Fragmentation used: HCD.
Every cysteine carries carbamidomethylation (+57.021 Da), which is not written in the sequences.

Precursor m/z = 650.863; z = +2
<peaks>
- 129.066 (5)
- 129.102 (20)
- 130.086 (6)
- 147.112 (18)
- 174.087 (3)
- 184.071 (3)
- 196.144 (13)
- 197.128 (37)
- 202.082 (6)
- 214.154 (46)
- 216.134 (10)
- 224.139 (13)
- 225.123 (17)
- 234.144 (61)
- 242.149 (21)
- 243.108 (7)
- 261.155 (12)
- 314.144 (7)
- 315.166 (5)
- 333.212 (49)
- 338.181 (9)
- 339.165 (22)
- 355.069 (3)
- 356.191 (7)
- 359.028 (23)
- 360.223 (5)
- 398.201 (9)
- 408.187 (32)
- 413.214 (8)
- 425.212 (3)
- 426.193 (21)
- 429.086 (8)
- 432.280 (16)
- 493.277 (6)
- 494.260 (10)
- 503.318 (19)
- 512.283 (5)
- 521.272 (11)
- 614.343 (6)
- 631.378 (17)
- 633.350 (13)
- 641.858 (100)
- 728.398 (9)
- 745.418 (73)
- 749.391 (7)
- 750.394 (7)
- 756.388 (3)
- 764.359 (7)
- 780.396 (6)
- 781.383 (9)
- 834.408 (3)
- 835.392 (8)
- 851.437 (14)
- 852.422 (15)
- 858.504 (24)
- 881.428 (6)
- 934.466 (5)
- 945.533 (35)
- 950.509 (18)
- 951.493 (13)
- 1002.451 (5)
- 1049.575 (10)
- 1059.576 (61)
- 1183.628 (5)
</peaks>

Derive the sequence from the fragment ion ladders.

The neutral mass calculated from the precursor m/z 650.863 and charge 2+ is 1299.711 Da.

y ions: C-terminus first, starting mass water plus a proton (19.018):
y1 147.112: +128.094 = K
y2 234.144: +87.032 = S
y3 333.212: +99.068 = V
y4 432.280: +99.068 = V
y5 503.318: +71.038 = A
y6 631.378: +128.060 = Q
y7 745.418: +114.040 = N
y8 858.504: +113.086 = L/I
y9 945.533: +87.029 = S
y10 1059.576: +114.043 = N
How far from the last y ion to MH+? 241.14 = maybe L/I + Q; order not shown

b series, read from the N-terminus, starting from a proton (1.007):
b2 242.149: +241.142 = maybe L/I + Q; order not shown
b3 356.191: +114.042 = N

Result: <gap 241.142>NSLNQAVVSK, incomplete where a mass is shown. Mass does not tell L from I, so L stands for either.

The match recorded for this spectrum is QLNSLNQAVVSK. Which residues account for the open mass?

241.142 = QL (calculated 241.143)
Whole peptide: calculated 1299.715 Da, measured 1299.711.

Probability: 0.99
Peak labels:
147.112 y1 +K
234.144 y2 +S
333.212 y3 +V
432.280 y4 +V
503.318 y5 +A
631.378 y6 +Q
745.418 y7 +N
858.504 y8 +L
945.533 y9 +S
1059.576 y10 +N
242.149 b2 +QL
356.191 b3 +N
129.102 y1-H2O
130.086 y1-NH3
216.134 y2-H2O
614.343 y6-NH3
728.398 y7-NH3
224.139 b2-H2O
225.123 b2-NH3
338.181 b3-H2O
339.165 b3-NH3
425.212 b4-H2O
426.193 b4-NH3
780.396 b7-H2O
781.383 b7-NH3
851.437 b8-H2O
852.422 b8-NH3
950.509 b9-H2O
951.493 b9-NH3
1049.575 b10-H2O
214.154 a2
641.858 prec-H2O 2+
174.087 int NS-CO
184.071 int NS-H2O
202.082 int NS
243.108 int NQ
314.144 int NQA
315.166 int LNS
413.214 int NQAV